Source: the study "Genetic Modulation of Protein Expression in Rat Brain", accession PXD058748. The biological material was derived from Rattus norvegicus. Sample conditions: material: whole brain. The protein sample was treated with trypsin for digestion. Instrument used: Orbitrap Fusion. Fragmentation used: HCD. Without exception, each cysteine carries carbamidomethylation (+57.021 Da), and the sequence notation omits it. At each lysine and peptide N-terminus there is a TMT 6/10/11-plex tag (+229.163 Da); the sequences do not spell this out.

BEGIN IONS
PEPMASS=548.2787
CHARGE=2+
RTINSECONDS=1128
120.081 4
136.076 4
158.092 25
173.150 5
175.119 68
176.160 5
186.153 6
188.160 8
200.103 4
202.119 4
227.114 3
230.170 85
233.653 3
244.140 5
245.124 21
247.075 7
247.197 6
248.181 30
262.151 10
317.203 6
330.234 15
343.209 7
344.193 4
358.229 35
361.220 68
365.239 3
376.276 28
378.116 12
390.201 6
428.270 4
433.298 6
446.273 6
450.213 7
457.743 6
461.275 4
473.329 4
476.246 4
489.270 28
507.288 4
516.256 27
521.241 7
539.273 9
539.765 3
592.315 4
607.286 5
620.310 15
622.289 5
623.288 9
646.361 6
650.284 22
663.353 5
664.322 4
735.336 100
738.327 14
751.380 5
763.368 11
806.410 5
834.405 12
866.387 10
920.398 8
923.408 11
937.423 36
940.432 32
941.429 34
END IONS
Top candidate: QMMDVSR, probability 0.99
Molecular formula: C41[13C]4H79N12[15N]O14S2 | Theoretical neutral mass: 1094.5415 Da | Matched intensity: 59% | Bonds covered: 6 of 6 | From protein: MIA SH3 domain ER export factor 3 (Mia3, A0ABK0LMS4) | Observed mass: 1094.543 Da
Fragment assignments: [(158.092, "y1-NH3+"), (175.119, "y1+"), (230.170, "cleaved tag"), (244.140, "y2-H2O+"), (245.124, "y2-NH3+"), (247.075, "internal MD"), (262.151, "y2+"), (330.234, "a1+"), (343.209, "y3-H2O+"), (344.193, "y3-NH3+"), (358.229, "b1+"), (361.220, "y3+"), (378.116, "internal MMD"), (461.275, "a2+"), (476.246, "y4+"), (489.270, "b2+"), (539.273, "precursor-H2O++"), (539.765, "precursor-NH3++"), (592.315, "a3+"), (607.286, "y5+"), (620.310, "b3+"), (735.336, "b4+"), (738.327, "y6+"), (806.410, "a5+"), (834.405, "b5+")]